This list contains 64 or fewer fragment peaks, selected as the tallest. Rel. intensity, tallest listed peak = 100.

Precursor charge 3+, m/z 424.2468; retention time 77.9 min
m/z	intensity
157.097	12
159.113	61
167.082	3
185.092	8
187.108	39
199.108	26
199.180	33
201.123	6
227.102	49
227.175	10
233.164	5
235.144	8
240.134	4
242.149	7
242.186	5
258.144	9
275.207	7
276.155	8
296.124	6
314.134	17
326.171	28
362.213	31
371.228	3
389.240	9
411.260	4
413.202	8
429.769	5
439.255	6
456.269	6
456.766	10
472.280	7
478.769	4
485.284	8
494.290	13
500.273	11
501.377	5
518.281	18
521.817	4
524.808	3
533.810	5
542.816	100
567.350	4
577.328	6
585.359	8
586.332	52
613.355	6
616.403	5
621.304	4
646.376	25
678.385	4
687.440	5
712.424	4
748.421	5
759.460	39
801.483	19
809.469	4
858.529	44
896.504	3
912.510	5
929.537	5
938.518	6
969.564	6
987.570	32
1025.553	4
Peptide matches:
1. VSPEVLKELEK | high
Mods: none | Formula: C57H99N13O19 | Precursor mass error: +0.4 ppm | Cleavages seen: 9 of 10 | Taxon: Aquifex aeolicus | Residues whose order the peaks leave open: E10-K11
Peak annotations: {"157.10": "internal SP-CO", "159.11": "a2", "167.08": "internal SP-H2O", "185.09": "internal SP", "187.11": "b2", "199.11": "internal PE-CO", "227.10": "internal PE", "242.19": "internal LK", "258.14": "y2-H2O", "276.16": "y2", "296.12": "internal SPE-H2O", "314.13": "internal SPE", "326.17": "internal PEV", "362.21": "y9^3", "371.23": "y3-H2O", "389.24": "y3", "413.20": "b4", "429.77": "y7^2", "439.26": "internal PEVL", "485.28": "y8-H2O^2", "494.29": "y8^2", "500.27": "y4-H2O", "518.28": "y4", "533.81": "y9-H2O^2", "542.82": "y9^2", "567.35": "internal PEVLK", "577.33": "y10-H2O^2", "586.33": "y10^2", "646.38": "y5", "759.46": "y6", "858.53": "y7", "969.56": "y8-H2O", "987.57": "y8"}

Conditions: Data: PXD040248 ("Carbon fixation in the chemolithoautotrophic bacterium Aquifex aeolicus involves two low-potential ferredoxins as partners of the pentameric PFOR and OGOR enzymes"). The sample is from Aquifex aeolicus. Conditions of this sample: strain: VF5; material: cells; medium: SME mineral medium with H2/CO2 and thiosulfate; time: late exponential phase; extract: soluble fraction. Digest: trypsin. Instrument: Q Exactive; fragmentation: HCD.